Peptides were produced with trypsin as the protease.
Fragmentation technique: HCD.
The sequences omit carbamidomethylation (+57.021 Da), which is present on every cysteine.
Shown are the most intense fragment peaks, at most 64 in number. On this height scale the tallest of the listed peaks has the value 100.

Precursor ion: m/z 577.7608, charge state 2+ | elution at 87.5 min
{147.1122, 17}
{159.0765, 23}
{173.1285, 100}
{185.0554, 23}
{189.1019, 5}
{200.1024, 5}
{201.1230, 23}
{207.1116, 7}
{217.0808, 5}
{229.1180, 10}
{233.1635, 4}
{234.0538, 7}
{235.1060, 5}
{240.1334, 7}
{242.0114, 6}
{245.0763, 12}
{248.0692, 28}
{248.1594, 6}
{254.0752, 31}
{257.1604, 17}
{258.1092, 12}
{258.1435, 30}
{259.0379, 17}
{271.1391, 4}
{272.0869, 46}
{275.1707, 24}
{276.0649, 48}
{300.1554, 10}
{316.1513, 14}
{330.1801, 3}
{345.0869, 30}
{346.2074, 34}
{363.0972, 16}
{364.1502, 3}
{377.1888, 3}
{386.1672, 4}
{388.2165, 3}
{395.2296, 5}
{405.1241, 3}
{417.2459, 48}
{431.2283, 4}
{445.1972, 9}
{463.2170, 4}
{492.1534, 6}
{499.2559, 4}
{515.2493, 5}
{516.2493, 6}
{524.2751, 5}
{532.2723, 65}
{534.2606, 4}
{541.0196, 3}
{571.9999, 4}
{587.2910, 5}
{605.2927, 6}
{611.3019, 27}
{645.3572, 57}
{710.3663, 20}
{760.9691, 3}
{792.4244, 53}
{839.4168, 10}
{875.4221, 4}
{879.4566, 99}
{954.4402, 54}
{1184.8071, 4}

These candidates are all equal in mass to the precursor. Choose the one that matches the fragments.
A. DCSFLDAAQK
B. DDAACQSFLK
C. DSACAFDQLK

A. Count of matched b and y ions: 10 for A, 1 for B and 1 for C.

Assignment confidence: 99%
Ion assignments:
  147.1122 y(1) +K
  275.1707 y(2) +Q
  346.2074 y(3) +A
  417.2459 y(4) +A
  532.2723 y(5) +D
  645.3572 y(6) +L
  792.4244 y(7) +F
  879.4566 y(8) +S
  276.0649 b(2) +DC
  363.0972 b(3) +S
  257.1604 y(2)-H2O
  258.1435 y(2)-NH3
  515.2493 y(5)-NH3
  431.2283 y(8)-H2O++
  345.0869 b(3)-H2O
  492.1534 b(4)-H2O
  248.0692 a(2)
  200.1024 int(AQ)
  201.1230 int(LD-CO)
  207.1116 int(SF-CO)
  229.1180 int(LD)
  235.1060 int(SF)
  258.1092 int(DAA)
  271.1391 int(AAQ)
  300.1554 int(LDA)
  386.1672 int(DAAQ)
  463.2170 int(SFLD)